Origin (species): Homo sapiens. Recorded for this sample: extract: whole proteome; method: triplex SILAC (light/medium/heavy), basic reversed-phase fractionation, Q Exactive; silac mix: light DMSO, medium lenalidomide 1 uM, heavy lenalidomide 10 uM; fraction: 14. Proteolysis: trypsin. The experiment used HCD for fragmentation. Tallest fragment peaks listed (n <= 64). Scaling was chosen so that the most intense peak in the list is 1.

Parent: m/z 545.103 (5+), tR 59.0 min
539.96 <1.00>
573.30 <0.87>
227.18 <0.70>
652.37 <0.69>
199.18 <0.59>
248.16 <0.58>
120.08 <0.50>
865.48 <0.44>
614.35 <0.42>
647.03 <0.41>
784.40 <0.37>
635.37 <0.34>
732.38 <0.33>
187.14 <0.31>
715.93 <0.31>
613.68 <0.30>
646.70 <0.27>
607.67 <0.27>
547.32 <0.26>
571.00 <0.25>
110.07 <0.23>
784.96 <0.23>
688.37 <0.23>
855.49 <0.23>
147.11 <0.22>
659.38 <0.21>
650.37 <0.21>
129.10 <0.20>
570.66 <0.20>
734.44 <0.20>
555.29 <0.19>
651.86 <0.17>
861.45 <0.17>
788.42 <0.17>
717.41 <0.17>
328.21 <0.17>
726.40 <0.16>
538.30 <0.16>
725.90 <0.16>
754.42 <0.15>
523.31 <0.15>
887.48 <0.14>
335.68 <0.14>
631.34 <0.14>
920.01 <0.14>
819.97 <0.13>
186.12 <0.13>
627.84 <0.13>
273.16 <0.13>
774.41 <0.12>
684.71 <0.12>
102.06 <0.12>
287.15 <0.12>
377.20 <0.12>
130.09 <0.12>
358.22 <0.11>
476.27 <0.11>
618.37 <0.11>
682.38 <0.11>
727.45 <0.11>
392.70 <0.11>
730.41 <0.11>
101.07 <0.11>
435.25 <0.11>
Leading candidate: TLRDSPNVEAAHLARPIYGLAVETK - very strong
Molecular formula: C120H197N35O37
Calculated mass: 2720.4610 Da
Bond coverage: 16 of 24
Species: Homo sapiens
Peaks accounted for:
102.06: E immonium
110.07: H immonium
129.10: y1-18
130.09: y1-17
147.11: y1
186.12: b3^2+
187.14: a2
248.16: y2
287.15: b5^2+
335.68: b6^2+
377.20: y3
392.70: b7^2+
476.27: y4
523.31: y14^3+
547.32: y5
555.29: b5-18
570.66: y16^3+
571.00: y16^3+ isotope
573.30: b5
613.68: y17^3+
646.70: y18^3+
647.03: y18^3+ isotope
659.38: y12^2+
684.71: y19^3+
715.93: y13^2+
717.41: y7
784.40: b7
819.97: y15^2+
855.49: y16^2+
920.01: y17^2+